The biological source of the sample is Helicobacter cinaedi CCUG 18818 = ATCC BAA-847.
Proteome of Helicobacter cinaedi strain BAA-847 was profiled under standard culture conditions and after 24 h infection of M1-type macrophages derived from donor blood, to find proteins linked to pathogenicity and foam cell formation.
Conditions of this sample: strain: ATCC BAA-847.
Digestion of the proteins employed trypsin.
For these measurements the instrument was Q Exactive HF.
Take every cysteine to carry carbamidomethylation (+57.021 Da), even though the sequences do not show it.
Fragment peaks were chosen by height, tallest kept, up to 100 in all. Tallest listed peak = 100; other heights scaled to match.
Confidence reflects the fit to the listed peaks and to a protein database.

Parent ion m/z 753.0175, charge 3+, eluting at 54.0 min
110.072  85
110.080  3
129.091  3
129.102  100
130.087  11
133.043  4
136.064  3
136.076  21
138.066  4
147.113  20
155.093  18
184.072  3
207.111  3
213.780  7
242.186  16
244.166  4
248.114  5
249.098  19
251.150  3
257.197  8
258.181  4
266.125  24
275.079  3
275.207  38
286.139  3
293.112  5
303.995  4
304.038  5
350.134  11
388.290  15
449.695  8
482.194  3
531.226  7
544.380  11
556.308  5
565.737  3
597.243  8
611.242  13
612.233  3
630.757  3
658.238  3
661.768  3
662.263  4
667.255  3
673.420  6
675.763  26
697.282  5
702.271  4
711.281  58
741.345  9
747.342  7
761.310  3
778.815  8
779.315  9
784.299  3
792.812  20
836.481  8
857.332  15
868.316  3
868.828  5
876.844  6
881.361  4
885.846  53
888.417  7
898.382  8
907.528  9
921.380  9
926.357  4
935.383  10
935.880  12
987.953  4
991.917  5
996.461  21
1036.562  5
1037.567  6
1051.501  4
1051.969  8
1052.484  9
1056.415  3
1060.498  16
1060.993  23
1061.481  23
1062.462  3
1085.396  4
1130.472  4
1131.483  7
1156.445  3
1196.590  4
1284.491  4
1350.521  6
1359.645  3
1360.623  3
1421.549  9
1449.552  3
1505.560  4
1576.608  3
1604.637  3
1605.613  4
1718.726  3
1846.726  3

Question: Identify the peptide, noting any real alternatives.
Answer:
1. HQTDRMEYCEAYEGVIKK [confident, 99%]

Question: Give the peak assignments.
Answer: 110.072 immonium H, 129.102 y1-H2O, 130.087 y1-NH3, 133.043 immonium C(cam), 136.076 immonium Y, 147.113 y1, 242.186 IK internal, 248.114 b2-H2O, 249.098 b2-NH3, 257.197 y2-H2O, 258.181 y2-NH3, 266.125 b2, 275.207 y2, 286.139 EGV internal, 293.112 EY internal, 350.134 YEG internal, 388.290 y3, 449.695 b7^2, 482.194 b4, 531.226 b8^2, 544.380 y5, 611.242 b9^2, 667.255 b10-NH3^2, 673.420 y6, 675.763 b10^2, 702.271 b11-H2O^2, 711.281 b11^2, 747.342 parent-NH3^3, 784.299 b12-NH3^2, 792.812 b12^2, 836.481 y7, 857.332 b13^2, 876.844 b14-H2O^2, 881.361 b7-NH3, 885.846 b14^2, 888.417 y14^2, 898.382 b7, 907.528 y8, 935.383 b15^2, 935.880 b15^2 iso1, 987.953 y16-NH3^2, 991.917 b16^2, 996.461 y16^2, 1036.562 y9, 1037.567 y9 iso1, 1051.501 y17-H2O^2, 1051.969 y17-NH3^2, 1060.498 y17^2, 1060.993 y17^2 iso1, 1196.590 y10, 1350.521 b10, 1359.645 y11, 1421.549 b11

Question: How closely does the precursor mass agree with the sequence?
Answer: The error is +0.1 ppm relative to the theoretical m/z of 753.0174.

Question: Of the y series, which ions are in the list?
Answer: y1, y2, y3, y5, y6, y7, y8, y9, y10, y11, y14, y16 and y17.

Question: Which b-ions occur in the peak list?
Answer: b2, b4, b7, b8, b9, b10, b11, b12, b13, b14, b15 and b16.